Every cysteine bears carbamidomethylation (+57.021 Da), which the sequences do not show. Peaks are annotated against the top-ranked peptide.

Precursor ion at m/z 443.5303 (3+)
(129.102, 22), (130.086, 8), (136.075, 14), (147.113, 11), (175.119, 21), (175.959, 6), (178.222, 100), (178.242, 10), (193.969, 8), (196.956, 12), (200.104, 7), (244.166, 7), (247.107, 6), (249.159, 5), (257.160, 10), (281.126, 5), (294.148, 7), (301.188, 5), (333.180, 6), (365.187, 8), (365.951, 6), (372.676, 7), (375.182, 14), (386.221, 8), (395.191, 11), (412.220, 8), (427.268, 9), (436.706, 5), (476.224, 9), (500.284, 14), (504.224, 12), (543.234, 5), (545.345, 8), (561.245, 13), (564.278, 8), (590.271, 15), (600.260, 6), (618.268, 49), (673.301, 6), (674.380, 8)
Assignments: 129.10 [y(1)-H2O], 130.09 [y(1)-NH3], 147.11 [y(1)], 281.13 [b(5)++], 294.15 [y(2)], 301.19 [y(3)-CH4SO], 365.19 [y(3)], 375.18 [b(3)], 476.22 [y(4)-NH3], 500.28 [y(5)-CH4SO], 504.22 [b(4)], 561.25 [b(5)], 564.28 [y(5)], 590.27 [a(6)], 600.26 [b(6)-H2O], 618.27 [b(6)]
Candidate: RSMEGGM(ox)AQAM(ox)K - secure, 99%
Formula: C50H89N17O19S3; Matched intensity: 42%; Bonds covered: 8 of 11; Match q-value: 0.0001; Precursor neutral mass: 1327.569 Da

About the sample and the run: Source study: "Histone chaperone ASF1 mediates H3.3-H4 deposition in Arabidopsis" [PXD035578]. The sample comes from Arabidopsis thaliana. Conditions of this sample: strain: Col-0; method: IP-MS, 140 min gradient, Orbitrap. Proteolytic enzyme: trypsin. Fragmented by HCD.